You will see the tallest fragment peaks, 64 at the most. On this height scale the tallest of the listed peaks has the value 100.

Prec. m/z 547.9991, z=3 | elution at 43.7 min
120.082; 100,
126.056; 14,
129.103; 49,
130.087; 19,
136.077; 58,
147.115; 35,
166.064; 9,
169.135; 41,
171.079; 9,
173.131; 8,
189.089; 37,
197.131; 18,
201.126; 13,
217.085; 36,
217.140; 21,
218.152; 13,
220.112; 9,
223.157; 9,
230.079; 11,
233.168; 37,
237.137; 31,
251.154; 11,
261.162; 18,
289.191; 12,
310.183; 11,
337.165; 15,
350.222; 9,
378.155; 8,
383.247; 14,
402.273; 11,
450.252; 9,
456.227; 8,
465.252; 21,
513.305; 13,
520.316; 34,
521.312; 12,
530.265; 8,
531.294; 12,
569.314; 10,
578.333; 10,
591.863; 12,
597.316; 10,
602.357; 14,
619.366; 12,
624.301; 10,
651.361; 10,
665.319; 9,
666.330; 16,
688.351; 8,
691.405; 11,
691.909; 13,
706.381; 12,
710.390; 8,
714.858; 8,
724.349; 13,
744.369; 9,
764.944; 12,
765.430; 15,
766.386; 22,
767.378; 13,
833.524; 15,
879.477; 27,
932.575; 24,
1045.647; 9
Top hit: LFAQHIVTIVHHVK, 0.99
PTMs: none
Monoisotopic mass: 1640.9515 Da
Share of listed intensity explained: 37%
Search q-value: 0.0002
Observed mass: 1640.975 Da
Termini: one end was not made by the enzyme
Assignments:
120.082; 100 "Imm-F",
126.056; 14 "?",
129.103; 49 "y1-H2O",
130.087; 19 "y1-NH3",
136.077; 58 "?",
147.115; 35 "y1",
166.064; 9 "?",
169.135; 41 "?",
171.079; 9 "?",
173.131; 8 "?",
189.089; 37 "?",
197.131; 18 "?",
201.126; 13 "?",
217.085; 36 "?",
217.140; 21 "?",
218.152; 13 "?",
220.112; 9 "?",
223.157; 9 "?",
230.079; 11 "?",
233.168; 37 "a2",
237.137; 31 "?",
251.154; 11 "?",
261.162; 18 "b2",
289.191; 12 "?",
310.183; 11 "y5(2+)",
337.165; 15 "internal AQH",
350.222; 9 "internal HIV",
378.155; 8 "?",
383.247; 14 "y3",
402.273; 11 "?",
450.252; 9 "?",
456.227; 8 "?",
465.252; 21 "?",
513.305; 13 "?",
520.316; 34 "?",
521.312; 12 "?",
530.265; 8 "?",
531.294; 12 "?",
569.314; 10 "?",
578.333; 10 "?",
591.863; 12 "y10(2+)",
597.316; 10 "b5",
602.357; 14 "?",
619.366; 12 "y5",
624.301; 10 "?",
651.361; 10 "?",
665.319; 9 "?",
666.330; 16 "?",
688.351; 8 "?",
691.405; 11 "y12(2+)",
691.909; 13 "y12(2+) M+1",
706.381; 12 "?",
710.390; 8 "b6",
714.858; 8 "?",
724.349; 13 "?",
744.369; 9 "?",
764.944; 12 "y13(2+)",
765.430; 15 "?",
766.386; 22 "?",
767.378; 13 "?",
833.524; 15 "?",
879.477; 27 "?",
932.575; 24 "y8",
1045.647; 9 "y9"

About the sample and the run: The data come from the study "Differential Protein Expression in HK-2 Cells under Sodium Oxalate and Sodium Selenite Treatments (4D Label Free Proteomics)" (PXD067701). The sample was sourced from Homo sapiens. The sample: strain: HK-2; material: cells. Digestion enzyme: trypsin. Spectra were acquired by HCD fragmentation; the instrument was Q Exactive.